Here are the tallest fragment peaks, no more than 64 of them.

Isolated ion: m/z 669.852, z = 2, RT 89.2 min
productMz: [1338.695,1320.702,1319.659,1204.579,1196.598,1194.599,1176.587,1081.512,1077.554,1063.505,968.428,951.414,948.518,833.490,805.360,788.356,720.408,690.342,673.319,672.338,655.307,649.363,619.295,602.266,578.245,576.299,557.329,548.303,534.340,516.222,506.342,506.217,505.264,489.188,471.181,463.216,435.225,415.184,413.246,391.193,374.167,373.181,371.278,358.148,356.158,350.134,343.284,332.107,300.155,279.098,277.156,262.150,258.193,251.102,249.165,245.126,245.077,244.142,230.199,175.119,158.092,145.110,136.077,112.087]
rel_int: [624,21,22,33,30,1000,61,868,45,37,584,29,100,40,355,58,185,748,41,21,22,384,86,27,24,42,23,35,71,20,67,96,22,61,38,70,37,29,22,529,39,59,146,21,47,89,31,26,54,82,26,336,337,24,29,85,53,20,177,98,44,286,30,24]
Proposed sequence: (itraq4)-LLYDAIDESR
How sure: very strong
Lower-ranked matches: none close
Modified residues: an iTRAQ 4-plex tag on the N-terminus; Elemental formula: C56[13C]3H95N14[15N]O20; Theoretical neutral mass: 1337.6949 Da; Explained intensity: 82%; Backbone bonds with an ion: 9 of 9; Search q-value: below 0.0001; From protein: Phosphoserine aminotransferase (serC, B5EPR5); Protein positions: 274-283; Observed mass: 1337.689 Da
Matched peaks: R-NH3 immonium = 112.09 | Y immonium = 136.08 | cleaved tag = 145.11 | y1-NH3 = 158.09 | y1 = 175.12 | a1 = 230.20 | y2-H2O = 244.14 | internal DE = 245.08 | y2-NH3 = 245.13 | internal YD-CO = 251.10 | b1 = 258.19 | y2 = 262.15 | internal LY = 277.16 | internal YD = 279.10 | internal DAI = 300.16 | internal DES = 332.11 | a2 = 343.28 | internal YDA = 350.13 | b2 = 371.28 | y3-H2O = 373.18 | y3-NH3 = 374.17 | y3 = 391.19 | internal DAID = 415.18 | internal LYDA = 463.22 | y4-NH3 = 489.19 | y4 = 506.22 | a3 = 506.34 | b3 = 534.34 | y5-NH3 = 602.27 | y5 = 619.30 | b4 = 649.36 | y6-H2O = 672.34 | y6-NH3 = 673.32 | y6 = 690.34 | b5 = 720.41 | y7-NH3 = 788.36 | y7 = 805.36 | b6 = 833.49 | b7 = 948.52 | y8-NH3 = 951.41 | y8 = 968.43 | y9-H2O = 1063.51 | b8 = 1077.55 | y9 = 1081.51 | p = 1338.70

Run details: Derived from Acidithiobacillus ferrooxidans ATCC 53993. Experimental condition: strain: ATCC 53993; material: cells; itraq mix: control (114), adapted to 100 mM CdSO4 (115), 60 min shock in 75 mM CdSO4 (116). The digestion used trypsin. The instrument used was TripleTOF 5600.